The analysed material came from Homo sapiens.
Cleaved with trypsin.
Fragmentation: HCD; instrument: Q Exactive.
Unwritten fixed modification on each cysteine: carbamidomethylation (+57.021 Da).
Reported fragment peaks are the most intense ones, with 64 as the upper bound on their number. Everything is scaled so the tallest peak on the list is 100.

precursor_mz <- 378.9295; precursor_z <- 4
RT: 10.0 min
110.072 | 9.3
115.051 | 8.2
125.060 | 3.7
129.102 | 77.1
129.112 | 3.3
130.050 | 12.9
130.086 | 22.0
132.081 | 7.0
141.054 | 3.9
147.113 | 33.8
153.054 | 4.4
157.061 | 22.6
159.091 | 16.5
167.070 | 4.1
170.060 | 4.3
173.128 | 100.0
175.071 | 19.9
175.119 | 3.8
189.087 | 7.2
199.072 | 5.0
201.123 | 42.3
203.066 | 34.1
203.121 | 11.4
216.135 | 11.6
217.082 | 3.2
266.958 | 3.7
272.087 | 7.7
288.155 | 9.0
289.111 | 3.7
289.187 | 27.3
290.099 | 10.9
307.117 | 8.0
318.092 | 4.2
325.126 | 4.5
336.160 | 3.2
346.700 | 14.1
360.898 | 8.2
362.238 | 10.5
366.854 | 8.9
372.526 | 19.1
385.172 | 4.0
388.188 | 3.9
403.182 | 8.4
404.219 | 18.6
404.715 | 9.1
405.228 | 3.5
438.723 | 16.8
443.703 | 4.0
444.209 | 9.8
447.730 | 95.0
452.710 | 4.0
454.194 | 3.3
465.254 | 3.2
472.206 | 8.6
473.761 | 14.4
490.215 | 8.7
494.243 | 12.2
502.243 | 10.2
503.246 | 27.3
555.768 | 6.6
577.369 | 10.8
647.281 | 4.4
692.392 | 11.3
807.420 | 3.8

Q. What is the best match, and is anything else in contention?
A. SLSDSESDDSKSKK
Reliability: 99%

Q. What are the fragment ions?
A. y1-H2O 129.102 | y1-NH3 130.086 | y1 147.113 | a2 173.128 | internal SD-CO 175.071 | internal SE-CO 189.087 | internal SE-H2O 199.072 | b2 201.123 | internal SD 203.066 | internal SK 216.135 | internal SE 217.082 | internal SDS-H2O 272.087 | b3 288.155 | y5²⁺ 289.187 | internal SDS 290.099 | internal SDD 318.092 | y6²⁺ 346.700 | y3 362.238 | b4-H2O 385.172 | b4 403.182 | y7²⁺ 404.219 | y8-H2O²⁺ 438.723 | y8²⁺ 447.730 | b5-H2O 472.206 | b5 490.215 | y9-H2O²⁺ 503.246 | y10²⁺ 555.768 | y5 577.369 | y6 692.392 | y7 807.420

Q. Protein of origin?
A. Chromobox protein homolog 3 (CBX3, Q13185), residues 93 to 106.

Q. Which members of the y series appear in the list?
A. y1, y3, y5, y6, y7, y8 and y10.

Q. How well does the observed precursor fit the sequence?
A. Compared with the calculated m/z (378.9311), the error amounts to -4.1 ppm.